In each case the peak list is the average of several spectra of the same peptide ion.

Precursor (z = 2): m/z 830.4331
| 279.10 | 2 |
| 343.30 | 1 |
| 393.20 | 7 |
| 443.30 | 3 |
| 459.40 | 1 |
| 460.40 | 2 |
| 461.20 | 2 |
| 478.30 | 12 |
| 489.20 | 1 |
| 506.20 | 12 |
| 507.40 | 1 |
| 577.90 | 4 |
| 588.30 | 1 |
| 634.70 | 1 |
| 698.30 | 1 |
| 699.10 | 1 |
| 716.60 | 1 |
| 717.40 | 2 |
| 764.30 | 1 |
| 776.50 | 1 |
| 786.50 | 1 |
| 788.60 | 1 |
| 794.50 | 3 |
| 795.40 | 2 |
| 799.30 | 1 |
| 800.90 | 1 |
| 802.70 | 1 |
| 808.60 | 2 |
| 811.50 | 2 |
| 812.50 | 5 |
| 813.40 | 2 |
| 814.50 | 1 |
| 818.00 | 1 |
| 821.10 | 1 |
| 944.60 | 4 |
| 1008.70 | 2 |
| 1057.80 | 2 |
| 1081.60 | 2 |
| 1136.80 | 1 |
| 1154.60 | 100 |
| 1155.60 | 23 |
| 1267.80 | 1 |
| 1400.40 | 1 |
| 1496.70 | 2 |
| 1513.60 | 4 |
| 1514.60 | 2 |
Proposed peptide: YDNIPLLNEEQALK
Confidence: 99%
Modified residues: none
Elemental formula: C74H118N18O25
Calculated mass: 1658.8516 Da
Share of listed intensity explained: 77%
Source protein: 5'-3' exoribonuclease 1 (exo2, P40383)
Position in protein: 472-485
Taxon: Schizosaccharomyces pombe
Order not shown by the fragments: Y1-N3, P5-L6, L7-N8, E9-L13
Identified fragments: 393.20 (b3+), 478.30 (a4+), 506.20 (b4+), 507.40 (b4+ isotope), 577.90 (y10++), 717.40 (y6+), 812.50 (b7-NH3+), 944.60 (y8+), 1154.60 (y10+), 1155.60 (y10+ isotope), 1513.60 (b13+), 1514.60 (b13+ isotope)

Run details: The specimen is from Schizosaccharomyces pombe. Precursors were fragmented using CID. The fragment scans are low resolution (about ±0.5 m/z).